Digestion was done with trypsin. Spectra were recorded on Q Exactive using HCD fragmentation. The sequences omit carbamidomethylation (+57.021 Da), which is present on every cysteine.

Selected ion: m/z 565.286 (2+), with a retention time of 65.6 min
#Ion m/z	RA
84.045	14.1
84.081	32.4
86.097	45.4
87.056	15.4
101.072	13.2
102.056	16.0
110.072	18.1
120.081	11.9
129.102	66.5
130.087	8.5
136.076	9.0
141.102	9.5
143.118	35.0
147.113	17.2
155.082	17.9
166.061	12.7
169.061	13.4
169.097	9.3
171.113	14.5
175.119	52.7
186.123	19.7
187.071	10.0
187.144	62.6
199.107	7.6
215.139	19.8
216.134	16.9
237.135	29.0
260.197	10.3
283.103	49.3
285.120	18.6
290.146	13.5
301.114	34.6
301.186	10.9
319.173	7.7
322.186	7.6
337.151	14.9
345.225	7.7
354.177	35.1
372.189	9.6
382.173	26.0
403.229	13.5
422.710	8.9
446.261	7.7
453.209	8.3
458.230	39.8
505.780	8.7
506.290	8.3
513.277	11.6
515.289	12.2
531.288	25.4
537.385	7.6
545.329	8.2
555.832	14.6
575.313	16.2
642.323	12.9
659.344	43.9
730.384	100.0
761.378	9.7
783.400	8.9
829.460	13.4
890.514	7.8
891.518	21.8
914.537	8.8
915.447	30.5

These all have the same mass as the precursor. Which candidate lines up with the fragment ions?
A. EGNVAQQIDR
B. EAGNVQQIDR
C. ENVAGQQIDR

Answer: A
Matched b and y ions per candidate: 9 for A, 5 for B and 5 for C.

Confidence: 99%
Explained peaks: 84.045 (immonium E-H2O), 86.097 (immonium L/I), 87.056 (immonium N), 101.072 (immonium Q), 102.056 (a1), 169.061 (b2-H2O), 175.119 (y1), 187.071 (b2), 283.103 (b3-H2O), 290.146 (y2), 301.114 (b3), 382.173 (b4-H2O), 403.229 (y3), 453.209 (b5-H2O), 513.277 (y4-H2O), 531.288 (y4), 642.323 (y5-NH3), 659.344 (y5), 730.384 (y6), 829.460 (y7)